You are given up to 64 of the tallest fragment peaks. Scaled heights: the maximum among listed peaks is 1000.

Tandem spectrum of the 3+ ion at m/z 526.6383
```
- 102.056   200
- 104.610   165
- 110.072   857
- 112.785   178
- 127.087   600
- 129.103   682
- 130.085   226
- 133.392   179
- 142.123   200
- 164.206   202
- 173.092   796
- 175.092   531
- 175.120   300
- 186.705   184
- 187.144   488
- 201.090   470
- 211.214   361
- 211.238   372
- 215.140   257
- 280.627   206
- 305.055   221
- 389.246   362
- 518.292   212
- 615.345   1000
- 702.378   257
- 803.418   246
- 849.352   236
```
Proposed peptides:
#1 ITHKPVVTSPETIR (near certain, 99%)
Mods: none | Monoisotopic mass: 1576.8937 Da | Precursor error: -0.4 ppm | Share of listed intensity explained: 42% | Bond coverage: 7 of 13 | From protein: L-arabinose isomerase (araA, P94523) | Protein's organism: Bacillus subtilis | Measured neutral mass: 1576.893 Da
Explained peaks:
615.345 y5
110.072 imm H
187.144 a2
389.246 y3
175.120 y1
215.140 b2
702.378 y6
803.418 y7
518.292 y4
102.056 imm E

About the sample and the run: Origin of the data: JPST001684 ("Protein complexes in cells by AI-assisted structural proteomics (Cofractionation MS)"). Organism(s): Bacillus subtilis subsp. subtilis str. 168. Experimental condition: strain: 168. Cleaved with trypsin. The experiment used Q Exactive as its mass spectrometer.